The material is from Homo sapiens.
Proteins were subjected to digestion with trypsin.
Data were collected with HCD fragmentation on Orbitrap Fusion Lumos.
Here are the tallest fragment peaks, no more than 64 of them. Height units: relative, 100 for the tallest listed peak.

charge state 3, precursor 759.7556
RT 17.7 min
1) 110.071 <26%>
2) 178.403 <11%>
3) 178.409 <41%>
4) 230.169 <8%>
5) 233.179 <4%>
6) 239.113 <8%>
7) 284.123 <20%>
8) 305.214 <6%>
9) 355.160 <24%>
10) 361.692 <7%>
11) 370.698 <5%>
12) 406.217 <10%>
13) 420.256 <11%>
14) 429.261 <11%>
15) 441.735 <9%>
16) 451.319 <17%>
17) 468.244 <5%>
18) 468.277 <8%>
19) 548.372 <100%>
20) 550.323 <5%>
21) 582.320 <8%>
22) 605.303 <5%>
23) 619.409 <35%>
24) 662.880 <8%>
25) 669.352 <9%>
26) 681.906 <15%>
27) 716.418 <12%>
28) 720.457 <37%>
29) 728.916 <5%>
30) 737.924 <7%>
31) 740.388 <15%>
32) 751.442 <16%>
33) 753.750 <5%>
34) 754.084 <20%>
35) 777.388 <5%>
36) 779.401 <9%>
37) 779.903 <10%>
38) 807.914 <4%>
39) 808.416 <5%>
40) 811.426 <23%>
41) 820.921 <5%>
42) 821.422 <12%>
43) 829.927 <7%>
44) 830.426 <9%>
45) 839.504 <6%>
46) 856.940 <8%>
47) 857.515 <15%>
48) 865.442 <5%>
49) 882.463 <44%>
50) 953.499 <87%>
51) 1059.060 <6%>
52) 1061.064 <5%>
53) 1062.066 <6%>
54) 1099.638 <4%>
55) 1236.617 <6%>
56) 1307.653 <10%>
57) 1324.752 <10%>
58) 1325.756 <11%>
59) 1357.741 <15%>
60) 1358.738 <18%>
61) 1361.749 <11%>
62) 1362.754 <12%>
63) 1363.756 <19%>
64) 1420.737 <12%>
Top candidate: (+304.21)-YNSAAAAPGEALHTAPK(+304.21)
Match confidence: 0.99
Close rivals: n/a
Modifications: a TMTpro tag on the N-terminus and a TMTpro tag on K17
Elemental formula: C89[13C]14H163N23[15N]4O30
Calculated monoisotopic mass: 2276.2410 Da
Mass error: +1.7 ppm
Explained intensity: 69%
Backbone bonds with an ion: 14 of 16
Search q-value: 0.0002
Organism: Homo sapiens
Neutral mass: 2276.245 Da
Residues the ladder does not order: P8-E10
Fragment ions:
y2	548.37
b7	953.50
b6	882.46
y4	720.46
y3	619.41
H immonium	110.07
internal APGE	355.16
b5	811.43
internal PGE	284.12
precursor-17^3	754.08
y1	451.32
b4	740.39
y5	857.52
b12	1420.74
y5^2	429.26
y10 M+1	1325.76
y5-18^2	420.26
b13^2 M+1	779.90
y10	1324.75
b11	1307.65
b14^2 M+1	830.43
b3	669.35
b13^2	779.40
y10^2	662.88
internal HT	239.11
b2	582.32
b1	468.28
b14^2	829.93
y5-18	839.50
whole tag	305.21
b10	1236.62
b15^2	865.44
internal PGEAL	468.24
b14-18^2	820.92
precursor-18^3	753.75
internal PGEALH	605.30